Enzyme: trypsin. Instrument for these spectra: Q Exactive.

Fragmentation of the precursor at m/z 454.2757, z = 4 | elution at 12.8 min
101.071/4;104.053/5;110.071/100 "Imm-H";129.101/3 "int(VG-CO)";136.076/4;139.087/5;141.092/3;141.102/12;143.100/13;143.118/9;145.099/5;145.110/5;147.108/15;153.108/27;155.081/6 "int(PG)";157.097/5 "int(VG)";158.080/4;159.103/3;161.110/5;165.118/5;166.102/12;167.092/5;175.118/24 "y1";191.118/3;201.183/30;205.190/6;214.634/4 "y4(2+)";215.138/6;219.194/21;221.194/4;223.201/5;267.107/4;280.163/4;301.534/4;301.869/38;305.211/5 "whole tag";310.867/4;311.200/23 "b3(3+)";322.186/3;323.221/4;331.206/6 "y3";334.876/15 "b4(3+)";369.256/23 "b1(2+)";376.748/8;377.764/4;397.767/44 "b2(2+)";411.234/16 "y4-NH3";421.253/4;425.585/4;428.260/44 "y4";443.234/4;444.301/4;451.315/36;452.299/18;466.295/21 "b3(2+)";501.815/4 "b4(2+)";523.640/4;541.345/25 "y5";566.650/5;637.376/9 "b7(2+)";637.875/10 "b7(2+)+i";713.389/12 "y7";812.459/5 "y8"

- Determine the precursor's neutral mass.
  Neutral mass: 1813.074 Da; formula: (m/z − 1.00728) × 4.

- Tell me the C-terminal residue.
  It is arginine (R).

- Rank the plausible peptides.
  (+304.21)-K(+304.21)GHAVGDIPGVR [high]